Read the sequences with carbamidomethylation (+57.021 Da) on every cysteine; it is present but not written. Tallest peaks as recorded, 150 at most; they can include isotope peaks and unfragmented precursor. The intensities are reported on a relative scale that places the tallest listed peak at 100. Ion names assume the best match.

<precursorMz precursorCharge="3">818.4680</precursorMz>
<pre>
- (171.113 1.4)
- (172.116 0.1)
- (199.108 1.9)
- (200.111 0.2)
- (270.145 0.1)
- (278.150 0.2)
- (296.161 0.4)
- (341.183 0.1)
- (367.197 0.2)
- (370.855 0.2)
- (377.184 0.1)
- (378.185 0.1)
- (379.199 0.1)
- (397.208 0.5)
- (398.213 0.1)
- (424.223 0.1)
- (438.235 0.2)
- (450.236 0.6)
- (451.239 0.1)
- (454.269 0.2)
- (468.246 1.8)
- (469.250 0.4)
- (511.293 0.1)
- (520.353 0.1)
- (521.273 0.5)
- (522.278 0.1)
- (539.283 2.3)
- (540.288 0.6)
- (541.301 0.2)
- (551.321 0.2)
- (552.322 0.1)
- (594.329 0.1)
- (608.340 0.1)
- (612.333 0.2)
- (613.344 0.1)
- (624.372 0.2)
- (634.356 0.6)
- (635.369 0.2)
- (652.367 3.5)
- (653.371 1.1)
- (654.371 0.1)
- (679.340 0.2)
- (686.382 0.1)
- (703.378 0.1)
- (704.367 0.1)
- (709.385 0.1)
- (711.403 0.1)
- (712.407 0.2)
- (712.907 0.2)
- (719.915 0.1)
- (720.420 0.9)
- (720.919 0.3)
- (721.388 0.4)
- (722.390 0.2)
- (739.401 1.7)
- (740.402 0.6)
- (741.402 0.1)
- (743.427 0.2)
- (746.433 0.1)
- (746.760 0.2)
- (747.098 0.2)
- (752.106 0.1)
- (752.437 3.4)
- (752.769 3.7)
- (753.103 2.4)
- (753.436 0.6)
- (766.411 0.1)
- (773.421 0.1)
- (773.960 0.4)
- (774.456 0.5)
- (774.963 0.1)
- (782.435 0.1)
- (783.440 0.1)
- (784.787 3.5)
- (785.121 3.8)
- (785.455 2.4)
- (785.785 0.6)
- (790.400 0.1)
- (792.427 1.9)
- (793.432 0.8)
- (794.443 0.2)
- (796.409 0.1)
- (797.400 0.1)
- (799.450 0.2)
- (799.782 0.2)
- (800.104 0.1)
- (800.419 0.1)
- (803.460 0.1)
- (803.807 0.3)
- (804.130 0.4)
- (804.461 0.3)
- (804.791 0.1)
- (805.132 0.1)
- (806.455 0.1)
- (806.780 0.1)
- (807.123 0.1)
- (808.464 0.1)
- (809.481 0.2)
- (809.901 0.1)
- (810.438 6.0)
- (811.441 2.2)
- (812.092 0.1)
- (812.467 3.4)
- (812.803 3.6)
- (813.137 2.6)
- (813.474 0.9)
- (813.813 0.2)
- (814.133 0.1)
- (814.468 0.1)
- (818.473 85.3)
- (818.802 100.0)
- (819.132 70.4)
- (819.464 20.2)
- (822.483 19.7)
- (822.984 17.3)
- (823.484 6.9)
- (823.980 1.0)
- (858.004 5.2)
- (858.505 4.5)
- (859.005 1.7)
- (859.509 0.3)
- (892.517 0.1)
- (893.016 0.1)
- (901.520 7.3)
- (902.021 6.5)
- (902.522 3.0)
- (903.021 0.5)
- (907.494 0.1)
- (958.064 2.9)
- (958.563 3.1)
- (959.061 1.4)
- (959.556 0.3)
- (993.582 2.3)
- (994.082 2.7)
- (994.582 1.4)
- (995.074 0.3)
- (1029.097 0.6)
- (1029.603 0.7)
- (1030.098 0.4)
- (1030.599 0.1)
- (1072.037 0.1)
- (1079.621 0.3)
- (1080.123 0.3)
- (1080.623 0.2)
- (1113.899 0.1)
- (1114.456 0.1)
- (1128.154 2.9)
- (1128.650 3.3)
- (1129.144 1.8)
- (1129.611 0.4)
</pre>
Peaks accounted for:
773.960,y15++
822.483,y16++ +P
858.004,y17++ +A
901.520,y18++ +S
958.064,y19++ +L
993.582,y20++ +A
1029.097,y21++ +A
1079.621,y22++ +T
1128.154,y23++ +P
752.437,y23+++
784.787,y24+++ +P
199.108,b2+ +TP
296.161,b3+ +P
397.208,b4+ +T
468.246,b5+ +A
539.283,b6+ +A
652.367,b7+ +L
739.401,b8+ +S
810.438,b9+ +A
907.494,b10+ +P
892.517,y18-H2O++
278.150,b3-H2O+
379.199,b4-H2O+
450.236,b5-H2O+
521.273,b6-H2O+
634.356,b7-H2O+
721.388,b8-H2O+
792.427,b9-H2O+
171.113,a2+
624.372,a7+
711.403,a8+
812.467,parent-H2O+++
818.473,parent+++
270.145,internal-PTA
341.183,internal-PTAA
367.197,internal-PPTA
438.235,internal-PPTAA
454.269,internal-PTAAL
541.301,internal-PTAALS
551.321,internal-PPTAAL
172.116,a2+ 13C
200.111,b2+ 13C
398.213,b4+ 13C
451.239,b5-H2O+ 13C
469.250,b5+ 13C
522.278,b6-H2O+ 13C
540.288,b6+ 13C
552.322,internal-PPTAAL 13C
653.371,b7+ 13C
654.371,b7+ 13C2
722.390,b8-H2O+ 13C
740.402,b8+ 13C
741.402,b8+ 13C2
752.769,y23+++ 13C
753.103,y23+++ 13C2
753.436,y23+++ 13C3
774.456,y15++ 13C
774.963,y15++ 13C2
785.121,y24+++ 13C
785.455,y24+++ 13C2
785.785,y24+++ 13C3
793.432,b9-H2O+ 13C
811.441,b9+ 13C
812.803,parent-H2O+++ 13C
813.137,parent-H2O+++ 13C2
813.474,parent-H2O+++ 13C3
818.802,parent+++ 13C
819.132,parent+++ 13C2
819.464,parent+++ 13C3
822.984,y16++ 13C
823.484,y16++ 13C2
823.980,y16++ 13C3
858.505,y17++ 13C
859.005,y17++ 13C2
859.509,y17++ 13C3
893.016,y18-H2O++ 13C
902.021,y18++ 13C
902.522,y18++ 13C2
903.021,y18++ 13C3
958.563,y19++ 13C
959.061,y19++ 13C2
959.556,y19++ 13C3
994.082,y20++ 13C
994.582,y20++ 13C2
1029.603,y21++ 13C
1030.098,y21++ 13C2
1030.599,y21++ 13C3
1080.123,y22++ 13C
1080.623,y22++ 13C2
1128.650,y23++ 13C
1129.144,y23++ 13C2
Suggested sequence: TPPTAALSAPPPLISTLGGRPVSPR 0.90
Theoretical neutral mass: 2452.3802 Da
Precursor mass error: +0.8 ppm
Intensity explained: 98%
Cleavages seen: 10 of 24
Order not fixed by the main ion series: P11-R25

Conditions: Conditions of this sample: run type: standard. The fragmentation method was HCD. Origin: chemical peptide synthesis.